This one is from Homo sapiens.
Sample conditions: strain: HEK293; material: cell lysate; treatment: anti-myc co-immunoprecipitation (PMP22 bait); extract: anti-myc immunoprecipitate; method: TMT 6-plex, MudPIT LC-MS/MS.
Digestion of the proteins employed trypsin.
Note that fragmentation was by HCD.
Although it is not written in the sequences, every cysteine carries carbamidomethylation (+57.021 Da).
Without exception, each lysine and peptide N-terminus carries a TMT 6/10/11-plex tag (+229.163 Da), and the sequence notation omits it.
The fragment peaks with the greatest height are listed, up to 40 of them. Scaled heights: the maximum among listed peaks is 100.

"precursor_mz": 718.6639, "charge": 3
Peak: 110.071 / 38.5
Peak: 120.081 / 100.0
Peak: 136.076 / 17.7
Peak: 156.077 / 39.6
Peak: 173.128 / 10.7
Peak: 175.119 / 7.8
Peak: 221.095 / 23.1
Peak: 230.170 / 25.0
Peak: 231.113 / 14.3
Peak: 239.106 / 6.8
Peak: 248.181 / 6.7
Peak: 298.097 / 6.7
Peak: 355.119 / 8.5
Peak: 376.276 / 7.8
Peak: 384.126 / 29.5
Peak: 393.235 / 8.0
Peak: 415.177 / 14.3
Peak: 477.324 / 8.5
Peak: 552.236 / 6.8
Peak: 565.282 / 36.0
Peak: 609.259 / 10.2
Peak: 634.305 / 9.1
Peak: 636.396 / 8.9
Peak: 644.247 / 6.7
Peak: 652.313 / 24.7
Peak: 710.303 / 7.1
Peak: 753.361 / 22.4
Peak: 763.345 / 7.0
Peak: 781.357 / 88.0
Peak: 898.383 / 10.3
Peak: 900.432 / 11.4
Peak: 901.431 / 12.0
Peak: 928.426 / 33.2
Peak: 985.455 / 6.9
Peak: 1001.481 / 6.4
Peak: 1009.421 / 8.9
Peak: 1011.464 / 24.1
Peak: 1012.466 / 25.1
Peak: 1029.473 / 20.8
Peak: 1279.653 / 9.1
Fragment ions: 156.077 y1, 415.177 y3, 552.236 y4, 609.259 y5, 710.303 y6, 898.383 y8, 393.235 b1, 565.282 b3, 652.313 b4, 781.357 b5, 928.426 b6, 1029.473 b7, 1009.421 y9-NH3, 634.305 b4-H2O, 763.345 b5-H2O, 1011.464 b7-H2O, 753.361 a5, 900.432 a6, 1001.481 a7, 298.097 internal-HC, 355.119 internal-GHC, 110.071 imm. H, 120.081 imm. F, 136.076 imm. Y, 230.170 cleaved tag, 901.431 a6 isotope, 1012.466 b7-H2O isotope
Leading candidate: YGDSEFTVQSTTGHCVH 0.99
Modified residues: only the fixed ones; Calculated mass: 2152.9687 Da; Error: +0.6 ppm; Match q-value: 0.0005; Observed mass: 2152.970 Da; Specificity: one end was not made by the enzyme; Stretches of unproven order: G2-D3, V8-Q9, S10-T11, C15-V16